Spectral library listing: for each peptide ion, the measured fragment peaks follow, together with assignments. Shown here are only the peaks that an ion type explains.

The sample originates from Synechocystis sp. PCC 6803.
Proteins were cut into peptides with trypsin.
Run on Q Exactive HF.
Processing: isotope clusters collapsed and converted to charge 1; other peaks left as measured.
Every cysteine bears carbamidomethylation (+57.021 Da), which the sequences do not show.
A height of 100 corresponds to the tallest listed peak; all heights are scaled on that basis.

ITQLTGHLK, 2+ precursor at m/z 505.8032
#1 101.071/32 = immonium Q
#2 110.072/12 = immonium H
#3 129.102/11 = y1-H2O
#4 130.086/8 = y1-NH3
#5 147.113/19 = y1
#6 187.144/71 = a2
#7 195.088/4 = internal-GH
#8 197.128/22 = b2-H2O
#9 212.103/5 = internal-TQ-H2O
#10 214.155/9 = internal-QL-CO
#11 215.139/42 = b2
#12 230.113/28 = internal-TQ
#13 242.150/3 = internal-QL
#14 251.150/5 = internal-HL
#15 260.197/14 = y2
#16 296.135/11 = internal-TGH
#17 308.171/5 = internal-GHL
#18 325.187/24 = b3-H2O
#19 343.197/12 = b3
#20 397.255/11 = y3
#21 409.219/15 = internal-LTGH
#22 454.277/25 = y4
#23 537.314/4 = y5-H2O
#24 555.324/69 = y5
#25 650.398/7 = y6-H2O
#26 668.409/100 = y6
#27 723.415/4 = a7
#28 733.398/3 = b7-H2O
#29 751.409/9 = b7
#30 778.456/27 = y7-H2O
#31 779.439/66 = y7-NH3
#32 796.467/53 = y7
#33 879.503/5 = y8-H2O
#34 897.515/75 = y8
Assignment confidence: 99%

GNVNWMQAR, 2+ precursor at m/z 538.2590
#1 104.053/12 = immonium M
#2 155.045/16 = b2-NH3
#3 159.092/9 = immonium W
#4 172.072/100 = b2
#5 175.119/14 = y1
#6 243.145/5 = a3
#7 246.156/6 = y2
#8 271.140/14 = b3
#9 374.214/19 = y3
#10 505.254/48 = y4
#11 691.334/51 = y5
#12 805.376/80 = y6
#13 904.445/18 = y7
Assignment confidence: 99%

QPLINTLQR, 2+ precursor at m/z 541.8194
#1 175.119/30 = y1
#2 208.108/55 = b2-H2O
#3 209.092/12 = b2-NH3
#4 286.151/14 = y2-NH3
#5 303.177/11 = y2
#6 416.260/13 = y3
#7 517.309/18 = y4
#8 613.341/8 = y5-H2O
#9 614.325/16 = y5-NH3
#10 631.352/100 = y5
#11 744.436/27 = y6
#12 857.519/57 = y7
#13 954.569/10 = y8
Assignment confidence: 99%

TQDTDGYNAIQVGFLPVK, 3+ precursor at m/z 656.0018
#1 101.071/14 = immonium Q
#2 120.081/12 = immonium F
#3 129.102/5 = y1-H2O
#4 130.086/7 = y1-NH3
#5 136.076/30 = immonium Y
#6 147.113/23 = y1
#7 169.133/10 = internal-PV-CO
#8 186.087/3 = internal-NA
#9 197.128/10 = internal-PV
#10 200.139/6 = internal-QV-CO
#11 228.134/5 = internal-QV
#12 230.113/16 = b2
#13 242.150/11 = internal-IQ
#14 246.181/4 = y2
#15 278.113/4 = internal-YN
#16 304.165/4 = internal-VGF
#17 343.233/100 = y3
#18 345.140/5 = b3
#19 406.171/4 = internal-GYNA
#20 432.223/3 = internal-QVGF
#21 446.188/3 = b4
#22 456.317/21 = y4
#23 561.214/6 = b5
#24 600.226/6 = b6-H2O
#25 603.385/5 = y5
#26 618.236/13 = b6
#27 660.407/61 = y6
#28 759.476/50 = y7
#29 763.290/9 = b7-H2O
#30 781.299/11 = b7
#31 870.507/35 = y8-NH3
#32 877.329/5 = b8-H2O
#33 887.534/39 = y8
#34 895.340/17 = b8
#35 948.369/8 = b9-H2O
#36 949.355/7 = b9-NH3
#37 966.379/29 = b9
#38 1000.618/14 = y9
Assignment confidence: 99%